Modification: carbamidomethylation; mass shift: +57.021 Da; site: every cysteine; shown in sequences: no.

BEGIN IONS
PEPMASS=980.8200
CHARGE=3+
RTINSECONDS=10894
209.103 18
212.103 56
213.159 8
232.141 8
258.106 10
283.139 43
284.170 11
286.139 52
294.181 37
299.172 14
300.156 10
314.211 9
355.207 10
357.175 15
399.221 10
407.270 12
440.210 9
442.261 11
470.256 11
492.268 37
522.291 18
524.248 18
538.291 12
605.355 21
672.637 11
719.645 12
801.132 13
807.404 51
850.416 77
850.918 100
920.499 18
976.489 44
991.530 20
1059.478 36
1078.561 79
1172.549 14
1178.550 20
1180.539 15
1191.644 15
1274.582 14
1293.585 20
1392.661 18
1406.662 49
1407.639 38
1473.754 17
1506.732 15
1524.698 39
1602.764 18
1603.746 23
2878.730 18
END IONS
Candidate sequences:
1. (carb)-ADALTNAVAHVDDMPNALSALSDLHAHK (highly likely, 90%)
Molecular formula: C124H198N38O43S
Error: +6.3 ppm
Matched intensity: 28%
Bonds covered: 10 of 27
Taxon: Homo sapiens
Residues the ladder does not order: A1-M14, P15-A17, S22-D23, H27-K28
Ion assignments: y2 284.170, y3 355.207, y4 492.268, y5 605.355, y7 807.404, y8 920.499, y9 991.530, y10 1078.561, y11 1191.644, y14 1473.754, PNA internal 283.139, NAL internal 299.172, DAL internal 300.156

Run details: The sample material stems from Homo sapiens. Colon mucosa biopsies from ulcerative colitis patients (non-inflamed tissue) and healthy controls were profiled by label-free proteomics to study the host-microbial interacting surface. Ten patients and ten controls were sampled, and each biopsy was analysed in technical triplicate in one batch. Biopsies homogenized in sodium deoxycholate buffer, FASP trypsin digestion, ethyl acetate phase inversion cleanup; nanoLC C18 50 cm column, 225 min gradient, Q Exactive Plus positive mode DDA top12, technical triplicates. The sample: material: colon mucosa biopsy (sigmoid); clinical group: ulcerative colitis (non-inflamed tissue); method: nanoLC C18, Q Exactive Plus, positive DDA, label-free. Fragmented by HCD.